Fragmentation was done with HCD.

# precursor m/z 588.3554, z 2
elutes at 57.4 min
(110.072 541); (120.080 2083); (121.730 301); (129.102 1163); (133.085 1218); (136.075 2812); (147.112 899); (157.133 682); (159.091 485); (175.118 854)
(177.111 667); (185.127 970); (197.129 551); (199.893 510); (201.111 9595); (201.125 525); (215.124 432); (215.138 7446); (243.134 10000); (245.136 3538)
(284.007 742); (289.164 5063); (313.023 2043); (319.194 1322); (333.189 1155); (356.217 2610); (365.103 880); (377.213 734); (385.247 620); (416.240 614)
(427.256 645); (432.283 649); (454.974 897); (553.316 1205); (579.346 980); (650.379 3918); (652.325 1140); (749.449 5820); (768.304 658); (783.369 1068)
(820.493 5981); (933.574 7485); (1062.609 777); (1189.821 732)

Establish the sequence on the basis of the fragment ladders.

The precursor ion at m/z 588.3554 carries charge 2+, so its neutral mass is 1174.696 Da.

From a start of water plus a proton (19.018), the y ions read from the C-terminal end:
y1 147.112: +128.094 = K
y3 319.194: +172.082 = tentatively A + T, order unknown
y4 432.283: +113.089 = L/I
y5 579.346: +147.063 = F
y6 650.379: +71.033 = A
y7 749.449: +99.070 = V
y8 820.493: +71.044 = A
y9 933.574: +113.081 = L/I
y10 1062.609: +129.035 = E
Taking the last y ion from MH+ leaves 113.09 = L/I

b series read N-terminus first; origin at a proton (1.007):
b2 243.134: +242.127 = tentatively E + L/I, or K + N, order unknown
b3 356.217: +113.083 = L/I
b4 427.256: +71.039 = A

Together the steps give LELAVAFL[gap 172.082]K, with each open stretch written as its mass. Read L as L or I.

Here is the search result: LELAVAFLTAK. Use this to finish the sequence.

The gap of 172.082 is TA, calculated 172.085.
Total: 1174.696 Da calculated, 1174.696 Da from the precursor.

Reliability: 99%
Peak identities:
120.08: immonium F
129.10: y1-H2O
147.11: y1
157.13: int(LA-CO)
185.13: int(LA)
201.13: y2-NH3
215.14: a2
243.13: b2
319.19: y3
356.22: b3
427.26: b4
432.28: y4
579.35: y5
650.38: y6
749.45: y7
820.49: y8
933.57: y9
1062.61: y10